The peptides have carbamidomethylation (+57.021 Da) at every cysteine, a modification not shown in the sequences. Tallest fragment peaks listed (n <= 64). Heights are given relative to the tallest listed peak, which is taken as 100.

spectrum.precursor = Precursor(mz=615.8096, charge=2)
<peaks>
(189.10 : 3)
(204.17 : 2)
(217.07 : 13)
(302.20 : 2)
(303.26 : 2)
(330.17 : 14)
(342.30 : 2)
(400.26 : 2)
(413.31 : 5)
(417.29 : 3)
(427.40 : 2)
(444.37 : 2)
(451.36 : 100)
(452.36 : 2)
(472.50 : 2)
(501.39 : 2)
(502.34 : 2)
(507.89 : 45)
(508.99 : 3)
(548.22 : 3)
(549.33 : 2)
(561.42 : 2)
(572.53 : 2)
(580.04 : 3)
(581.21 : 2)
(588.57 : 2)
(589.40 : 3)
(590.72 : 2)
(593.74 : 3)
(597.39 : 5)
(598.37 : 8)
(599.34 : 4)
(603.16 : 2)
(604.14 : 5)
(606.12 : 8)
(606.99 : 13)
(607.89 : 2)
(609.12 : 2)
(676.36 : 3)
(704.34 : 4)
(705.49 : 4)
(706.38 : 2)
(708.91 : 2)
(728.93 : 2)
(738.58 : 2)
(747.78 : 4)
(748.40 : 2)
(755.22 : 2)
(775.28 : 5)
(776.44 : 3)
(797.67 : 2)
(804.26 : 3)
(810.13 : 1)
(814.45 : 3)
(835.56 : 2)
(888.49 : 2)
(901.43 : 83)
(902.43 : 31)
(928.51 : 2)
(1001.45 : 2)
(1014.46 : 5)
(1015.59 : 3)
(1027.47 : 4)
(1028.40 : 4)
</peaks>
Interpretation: SEIPQQMNVGK
Confidence: almost certain, 99%
Alternative assignments: none close
Modifications: none
Calculated mass: 1229.6074 Da
Error: -2.3 ppm
Bonds covered: 6 of 10
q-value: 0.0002
Fragment ions:
<peaks>
(189.10 : 3) "a2"
(204.17 : 2) "y2"
(217.07 : 13) "b2"
(302.20 : 2) "a3"
(303.26 : 2) "unassigned"
(330.17 : 14) "b3"
(342.30 : 2) "unassigned"
(400.26 : 2) "unassigned"
(413.31 : 5) "unassigned"
(417.29 : 3) "y4"
(427.40 : 2) "unassigned"
(444.37 : 2) "unassigned"
(451.36 : 100) "y8 2+"
(452.36 : 2) "unassigned"
(472.50 : 2) "unassigned"
(501.39 : 2) "unassigned"
(502.34 : 2) "unassigned"
(507.89 : 45) "y9 2+"
(508.99 : 3) "unassigned"
(548.22 : 3) "y5"
(549.33 : 2) "unassigned"
(561.42 : 2) "unassigned"
(572.53 : 2) "unassigned"
(580.04 : 3) "unassigned"
(581.21 : 2) "unassigned"
(588.57 : 2) "unassigned"
(589.40 : 3) "unassigned"
(590.72 : 2) "unassigned"
(593.74 : 3) "unassigned"
(597.39 : 5) "unassigned"
(598.37 : 8) "unassigned"
(599.34 : 4) "unassigned"
(603.16 : 2) "unassigned"
(604.14 : 5) "unassigned"
(606.12 : 8) "unassigned"
(606.99 : 13) "p-H2O 2+"
(607.89 : 2) "unassigned"
(609.12 : 2) "unassigned"
(676.36 : 3) "y6"
(704.34 : 4) "unassigned"
(705.49 : 4) "unassigned"
(706.38 : 2) "unassigned"
(708.91 : 2) "unassigned"
(728.93 : 2) "unassigned"
(738.58 : 2) "unassigned"
(747.78 : 4) "unassigned"
(748.40 : 2) "unassigned"
(755.22 : 2) "unassigned"
(775.28 : 5) "unassigned"
(776.44 : 3) "unassigned"
(797.67 : 2) "unassigned"
(804.26 : 3) "unassigned"
(810.13 : 1) "unassigned"
(814.45 : 3) "b7"
(835.56 : 2) "unassigned"
(888.49 : 2) "unassigned"
(901.43 : 83) "y8"
(902.43 : 31) "y8 13C"
(928.51 : 2) "unassigned"
(1001.45 : 2) "unassigned"
(1014.46 : 5) "y9"
(1015.59 : 3) "y9 13C"
(1027.47 : 4) "b9"
(1028.40 : 4) "b9 13C"
</peaks>

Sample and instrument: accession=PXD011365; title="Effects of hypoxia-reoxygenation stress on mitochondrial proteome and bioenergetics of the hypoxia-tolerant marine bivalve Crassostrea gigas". The sample was sourced from Magallana gigas. Sample conditions: material: gill mitochondria; extract: phosphoprotein-enriched mitochondrial proteins. The proteins had been digested by trypsin. How were the ions fragmented? By CID. Fragments were measured at unit resolution, so match them within 0.5 m/z.